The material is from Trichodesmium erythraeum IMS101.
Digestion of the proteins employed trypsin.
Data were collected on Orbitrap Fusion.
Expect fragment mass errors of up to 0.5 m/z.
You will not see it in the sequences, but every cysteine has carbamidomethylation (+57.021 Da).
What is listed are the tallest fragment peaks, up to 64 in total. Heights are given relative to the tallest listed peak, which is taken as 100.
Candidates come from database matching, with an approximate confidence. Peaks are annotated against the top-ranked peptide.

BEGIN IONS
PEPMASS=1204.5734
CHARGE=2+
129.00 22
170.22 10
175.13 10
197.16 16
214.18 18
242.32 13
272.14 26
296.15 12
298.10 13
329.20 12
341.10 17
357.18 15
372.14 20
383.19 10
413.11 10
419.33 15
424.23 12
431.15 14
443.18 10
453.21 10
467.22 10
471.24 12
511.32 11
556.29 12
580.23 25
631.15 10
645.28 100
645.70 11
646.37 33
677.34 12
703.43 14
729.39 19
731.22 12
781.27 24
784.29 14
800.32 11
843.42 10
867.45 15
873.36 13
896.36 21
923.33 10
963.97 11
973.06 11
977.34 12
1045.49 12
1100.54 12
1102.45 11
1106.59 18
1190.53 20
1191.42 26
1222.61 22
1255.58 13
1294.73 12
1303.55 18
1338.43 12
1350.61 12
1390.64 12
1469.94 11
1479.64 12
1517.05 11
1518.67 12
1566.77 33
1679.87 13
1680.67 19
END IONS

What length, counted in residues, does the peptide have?
20 residues in total.

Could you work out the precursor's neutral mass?
2407.132 Da [(m/z − 1.00728) × 2].

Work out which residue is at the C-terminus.
Arginine (R).

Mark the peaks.
175.13 y1+ +R, 272.14 y2+ +P, 419.33 y3+ +F, 645.28 y5+ +PE, 1106.59 y9+, 1350.61 y11+ +ED, 1479.64 y12+ +E, 1566.77 y13+ +S, 1679.87 y14+ +L, 242.32 b2+ +LK, 357.18 b3+ +D, 729.39 b6+ +EGW, 1518.67 b13-H2O+, 214.18 a2+, 329.20 a3+

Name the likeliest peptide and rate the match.
1. LKDEGWLSEEDFSNIPEFPR | confident, 99%

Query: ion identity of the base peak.
For m/z 645.28, the assignment is y5+: the last 5 residues (PEFPR), charge 1+.

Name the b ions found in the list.
b2, b3 and b6.

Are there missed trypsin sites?
Number missed: 1, directly after K2.